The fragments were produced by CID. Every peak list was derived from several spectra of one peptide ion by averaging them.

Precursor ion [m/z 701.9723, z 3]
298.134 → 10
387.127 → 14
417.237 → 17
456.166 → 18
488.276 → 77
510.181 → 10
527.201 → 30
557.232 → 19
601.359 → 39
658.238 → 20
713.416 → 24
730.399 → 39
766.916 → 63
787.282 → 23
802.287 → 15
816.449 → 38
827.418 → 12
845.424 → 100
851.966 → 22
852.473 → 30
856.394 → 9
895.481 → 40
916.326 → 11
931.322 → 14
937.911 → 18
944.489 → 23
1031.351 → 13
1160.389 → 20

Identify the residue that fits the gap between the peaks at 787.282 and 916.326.
The step is 129.044; glutamate (E) has residue mass 129.043 and matches it.

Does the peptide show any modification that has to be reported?
Modifications to report: none.

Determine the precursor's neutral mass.
M = (m/z − 1.00728) × 3 = 2102.895 Da.

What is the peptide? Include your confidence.
* DNPEAMEEDEVDEIAEIR (almost certain)

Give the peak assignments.
ion	m/z
y7	845.424
y4	488.276
y5	601.359
y6	730.399
b5	527.201
y8	944.489
b7	787.282
b10	1160.389
b6	658.238
b4	456.166
y16++	937.911
y3	417.237
b9	1031.351
y7-H2O	827.418
b8	916.326
b5-NH3	510.181
internal PEA	298.134

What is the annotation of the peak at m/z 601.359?
What appears at m/z 601.359 is y5, namely the last 5 residues (IAEIR), charge 1+.

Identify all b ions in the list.
b4, b5, b6, b7, b8, b9 and b10.

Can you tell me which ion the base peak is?
m/z 845.424, ion y7, the last 7 residues (DEIAEIR), charge 1+.